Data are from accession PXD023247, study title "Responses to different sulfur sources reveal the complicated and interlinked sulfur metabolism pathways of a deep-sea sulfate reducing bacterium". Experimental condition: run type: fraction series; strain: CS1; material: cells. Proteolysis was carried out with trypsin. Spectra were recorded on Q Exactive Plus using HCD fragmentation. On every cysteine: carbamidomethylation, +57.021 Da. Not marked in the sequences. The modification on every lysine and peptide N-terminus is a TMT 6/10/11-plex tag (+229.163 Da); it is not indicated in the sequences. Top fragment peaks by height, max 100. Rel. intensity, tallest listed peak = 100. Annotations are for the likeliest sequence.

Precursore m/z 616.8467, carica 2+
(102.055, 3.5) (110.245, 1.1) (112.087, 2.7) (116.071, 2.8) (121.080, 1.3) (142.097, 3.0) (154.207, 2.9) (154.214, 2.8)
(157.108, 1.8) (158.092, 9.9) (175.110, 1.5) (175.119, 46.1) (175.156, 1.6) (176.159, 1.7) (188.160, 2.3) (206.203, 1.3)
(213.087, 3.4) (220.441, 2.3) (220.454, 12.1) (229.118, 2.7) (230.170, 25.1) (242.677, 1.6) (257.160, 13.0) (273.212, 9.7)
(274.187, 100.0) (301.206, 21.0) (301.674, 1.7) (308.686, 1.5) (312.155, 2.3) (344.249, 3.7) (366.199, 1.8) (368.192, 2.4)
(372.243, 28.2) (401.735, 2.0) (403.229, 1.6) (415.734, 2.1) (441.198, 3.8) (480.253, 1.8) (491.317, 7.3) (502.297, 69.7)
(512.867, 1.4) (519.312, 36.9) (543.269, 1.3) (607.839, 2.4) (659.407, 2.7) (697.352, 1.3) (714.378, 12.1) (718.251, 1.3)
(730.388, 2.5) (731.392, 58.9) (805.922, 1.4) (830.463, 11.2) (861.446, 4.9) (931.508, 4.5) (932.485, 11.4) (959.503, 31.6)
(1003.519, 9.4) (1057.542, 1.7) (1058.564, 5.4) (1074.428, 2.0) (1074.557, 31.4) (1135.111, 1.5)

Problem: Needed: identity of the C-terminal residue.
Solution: R (arginine).

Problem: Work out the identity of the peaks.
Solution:
102.06  imm E
112.09  imm R-NH3
157.11  y1-H2O
158.09  y1-NH3
175.12  y1
213.09  PD internal
229.12  VE internal
230.17  whole tag
257.16  y2-NH3
273.21  a1
274.19  y2
301.21  b1
312.16  PDV internal
344.25  a2
372.24  b2
403.23  y3
441.20  PDVE internal
491.32  a3
502.30  y4
519.31  b3
607.84  parent-H2O^2
697.35  y6-NH3
714.38  y6
731.39  b5
830.46  b6
861.45  y7
931.51  a7
932.49  y8
959.50  b7
1058.56  b8

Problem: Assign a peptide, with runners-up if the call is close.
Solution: AAFPDVEVR (confident)

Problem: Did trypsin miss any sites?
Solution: No missed sites.

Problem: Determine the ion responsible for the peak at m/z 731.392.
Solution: m/z 731.392 is due to b5, that is, the first 5 residues (AAFPD), charge 1+.